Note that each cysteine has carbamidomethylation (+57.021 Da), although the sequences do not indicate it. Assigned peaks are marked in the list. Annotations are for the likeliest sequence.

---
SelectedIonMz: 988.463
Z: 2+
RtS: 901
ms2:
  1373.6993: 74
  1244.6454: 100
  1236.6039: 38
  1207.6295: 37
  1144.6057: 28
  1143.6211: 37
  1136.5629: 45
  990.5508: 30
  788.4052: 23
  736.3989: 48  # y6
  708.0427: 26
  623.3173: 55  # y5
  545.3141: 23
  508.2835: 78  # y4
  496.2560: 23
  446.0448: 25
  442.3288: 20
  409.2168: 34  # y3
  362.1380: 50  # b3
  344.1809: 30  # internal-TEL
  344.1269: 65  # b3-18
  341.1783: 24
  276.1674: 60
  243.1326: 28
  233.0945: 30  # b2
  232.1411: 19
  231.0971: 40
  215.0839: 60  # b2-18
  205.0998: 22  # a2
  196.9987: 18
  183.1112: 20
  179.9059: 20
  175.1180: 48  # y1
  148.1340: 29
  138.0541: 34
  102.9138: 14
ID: MTELETAM[Oxidation]GM[Oxidation]IIDVFSR (0.90)
Modifications: oxidation on M8 and oxidation on M10
Calculated monoisotopic mass: 1974.9101 Da
Matched intensity: 38%
Cleavages seen: 7 of 16

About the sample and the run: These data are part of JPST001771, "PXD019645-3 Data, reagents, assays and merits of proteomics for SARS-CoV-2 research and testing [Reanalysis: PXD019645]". Recorded for this sample: material: cells. The sample was digested using trypsin. Spectra from Orbitrap Fusion Lumos.